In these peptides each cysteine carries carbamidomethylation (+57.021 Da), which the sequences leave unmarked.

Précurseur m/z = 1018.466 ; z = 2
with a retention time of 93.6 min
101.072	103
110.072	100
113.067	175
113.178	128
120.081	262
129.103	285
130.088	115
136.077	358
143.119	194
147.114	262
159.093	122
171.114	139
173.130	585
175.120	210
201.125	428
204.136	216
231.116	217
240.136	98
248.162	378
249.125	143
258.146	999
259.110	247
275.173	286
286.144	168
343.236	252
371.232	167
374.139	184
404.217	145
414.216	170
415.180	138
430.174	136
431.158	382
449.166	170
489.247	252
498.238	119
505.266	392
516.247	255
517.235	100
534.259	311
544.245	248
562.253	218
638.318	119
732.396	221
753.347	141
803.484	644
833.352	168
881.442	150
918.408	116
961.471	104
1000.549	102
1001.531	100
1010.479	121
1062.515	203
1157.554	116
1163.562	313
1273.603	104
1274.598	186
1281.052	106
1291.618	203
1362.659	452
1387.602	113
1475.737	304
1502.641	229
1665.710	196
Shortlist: {"SLGLYDDDFEKDNFETK": "99%"}
Modifications: none
Backbone bonds with an ion: 12 of 16
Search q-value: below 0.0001
Source protein: Glucose-inactivated glycerol proton symporter (HGT10, Q5A8J5)
Protein's organism: Candida albicans
Identified fragments: y1 147.114; y2 248.162; y5 638.318; y6 753.347; y7 881.442; y8 1010.479; y9 1157.554; y11 1387.602; y12 1502.641; y13 1665.710; y13^2 833.352; y15^2 918.408; b2 201.125; b3 258.146; b4 371.232; y1-H2O 129.103; y1-NH3 130.088; b3-H2O 240.136; a2 173.130; a4 343.236; F immonium 120.081; Y immonium 136.077
Probable second peptide in the scan: EFNGIIAQTTNDNITEAGK, charge 2, m/z 1018.51; its peaks: y2 204.136; y3 275.173; y4 404.217; y5 505.266; y7 732.396; y9 961.471; y10 1062.515; y11 1163.562; y12 1291.618; y13 1362.659; y14 1475.737

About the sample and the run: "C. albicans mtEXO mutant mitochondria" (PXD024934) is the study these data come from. Sample species: Candida albicans. Sample details: material: isolated mitochondria; extract: FASP trypsin digest. The protease used was trypsin. Run on LTQ Orbitrap Elite, fragmented with HCD.